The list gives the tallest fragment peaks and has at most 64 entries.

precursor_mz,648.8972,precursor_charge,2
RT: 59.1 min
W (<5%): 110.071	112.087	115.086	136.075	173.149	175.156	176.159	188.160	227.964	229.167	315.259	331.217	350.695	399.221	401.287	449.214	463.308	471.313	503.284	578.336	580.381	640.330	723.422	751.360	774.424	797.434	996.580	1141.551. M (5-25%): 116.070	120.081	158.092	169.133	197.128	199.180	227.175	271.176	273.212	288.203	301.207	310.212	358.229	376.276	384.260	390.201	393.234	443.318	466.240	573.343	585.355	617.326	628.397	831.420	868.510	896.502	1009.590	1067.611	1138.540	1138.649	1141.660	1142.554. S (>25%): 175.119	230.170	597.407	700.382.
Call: [+229.1629]-AGLNDPVLIR (prob. 0.99)
Modifications: a TMT 6/10/11-plex tag on the N-terminus
Theoretical neutral mass: 1295.7764 Da
Mass error: +2.6 ppm
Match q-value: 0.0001
Precursor neutral mass: 1295.780 Da
Matched peaks: 597.407 = y5; 700.382 = b5; 230.170 = tag ion; 175.119 = y1; 197.128 = int(PV); 310.212 = int(PVL); 896.502 = b7; 585.355 = b4; 358.229 = b2; 288.203 = y2; 158.092 = y1-NH3; 271.176 = y2-NH3; 169.133 = int(PV-CO); 301.207 = b1; 273.212 = a1; 443.318 = a3; 1009.590 = b8; 868.510 = a7; 227.175 = int(LI); 384.260 = y3-NH3; 199.180 = int(LI-CO); 996.580 = y9; 471.313 = b3; 580.381 = y5-NH3; 112.087 = R-NH3 immonium; 797.434 = b6; 401.287 = y3

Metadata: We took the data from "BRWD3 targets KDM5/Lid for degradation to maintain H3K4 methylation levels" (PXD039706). The sample was sourced from Drosophila melanogaster. Sample details: material: embryos; time: 18-24 h after egg laying; extract: anti-HA immunoprecipitation; mixed conditions: BRWD3-HA IP and Oregon-R control IP, 3 replicates each. Proteins were proteolysed with trypsin. The instrument was Orbitrap Fusion, and the fragmentation method was HCD.